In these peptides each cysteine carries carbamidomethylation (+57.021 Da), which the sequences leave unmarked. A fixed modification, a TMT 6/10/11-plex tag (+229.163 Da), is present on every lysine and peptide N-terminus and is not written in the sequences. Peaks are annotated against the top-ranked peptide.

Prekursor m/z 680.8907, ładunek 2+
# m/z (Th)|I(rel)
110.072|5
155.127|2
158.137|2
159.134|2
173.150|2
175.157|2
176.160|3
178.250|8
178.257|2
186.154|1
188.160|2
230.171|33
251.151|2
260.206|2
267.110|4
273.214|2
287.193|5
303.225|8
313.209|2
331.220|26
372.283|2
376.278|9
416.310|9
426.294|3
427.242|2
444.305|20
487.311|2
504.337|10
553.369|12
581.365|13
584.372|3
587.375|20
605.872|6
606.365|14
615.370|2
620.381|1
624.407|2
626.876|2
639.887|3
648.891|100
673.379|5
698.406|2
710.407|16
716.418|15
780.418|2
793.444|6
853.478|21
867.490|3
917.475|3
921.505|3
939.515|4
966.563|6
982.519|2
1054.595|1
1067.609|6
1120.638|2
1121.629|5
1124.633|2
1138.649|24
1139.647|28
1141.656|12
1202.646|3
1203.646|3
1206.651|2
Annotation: 376.278 (y1); 504.337 (y2); 780.418 (y4); 917.475 (y5); 331.220 (b1); 444.305 (b2); 581.365 (b3); 710.407 (b4); 487.311 (y2-NH3); 587.375 (y3-CH4SO); 716.418 (y4-CH4SO); 853.478 (y5-CH4SO); 966.563 (y6-CH4SO); 426.294 (b2-H2O); 793.444 (b5-CH4SO); 921.505 (b6-CH4SO); 303.225 (a1); 416.310 (a2); 553.369 (a3); 648.891 (prec-CH4SO++); 110.072 (H immonium); 230.171 (whole tag)
Best match: TIHEM(ox)QK (99%)
Formula: C53[13C]8H103N13[15N]2O17S
Error: +6.0 ppm
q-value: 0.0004
Protein match: SAM-dependent methyltransferase (Dhaf_4215, B8FTY0)
Location: 228-234
Residues whose order the peaks leave open: none

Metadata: The sample analysed here came from Desulfitobacterium hafniense DCB-2. The sample: strain: DCB-2; material: cells; extract: OFF-Gel peptide fraction; fraction: 09. Enzyme used for proteolysis: trypsin. Acquisition details: instrument Orbitrap Fusion Lumos, fragmentation HCD.